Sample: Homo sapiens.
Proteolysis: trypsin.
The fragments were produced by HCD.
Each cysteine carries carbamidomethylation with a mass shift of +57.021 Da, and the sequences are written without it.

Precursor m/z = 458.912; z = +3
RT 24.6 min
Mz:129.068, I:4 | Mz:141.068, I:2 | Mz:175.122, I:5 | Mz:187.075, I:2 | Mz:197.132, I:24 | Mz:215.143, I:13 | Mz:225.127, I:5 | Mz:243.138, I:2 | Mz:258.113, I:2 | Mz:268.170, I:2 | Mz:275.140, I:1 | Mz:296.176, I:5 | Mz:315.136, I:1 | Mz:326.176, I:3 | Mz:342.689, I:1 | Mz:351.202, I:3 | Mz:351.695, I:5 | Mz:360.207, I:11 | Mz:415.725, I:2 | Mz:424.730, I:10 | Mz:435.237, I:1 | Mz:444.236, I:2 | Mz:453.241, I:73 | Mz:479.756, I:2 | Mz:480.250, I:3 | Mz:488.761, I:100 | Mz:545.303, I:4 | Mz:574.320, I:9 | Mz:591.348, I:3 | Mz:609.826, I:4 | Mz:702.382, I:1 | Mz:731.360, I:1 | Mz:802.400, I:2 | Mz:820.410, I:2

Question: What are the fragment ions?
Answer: y8++ 488.761; y7++ 453.241; int(EL-CO) 215.143; y5++ 360.207; y6++ 424.730; y4-NH3 574.320; y4++ 296.176; y1 175.122; int(EL-H2O) 225.127; y5-NH3++ 351.695; y9++ 545.303; int(AG) 129.068; y10++ 609.826; y4 591.348; y8+++ 326.176; y8-NH3++ 480.250; int(EQ) 258.113; int(GE) 187.075; y7-H2O++ 444.236; y6-H2O++ 415.725; int(EL) 243.138; y8-H2O++ 479.756; y5-NH3 702.382; int(GEQ) 315.136

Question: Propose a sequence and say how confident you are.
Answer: RELAGEQPYRR
How sure: very high
Close rivals: none close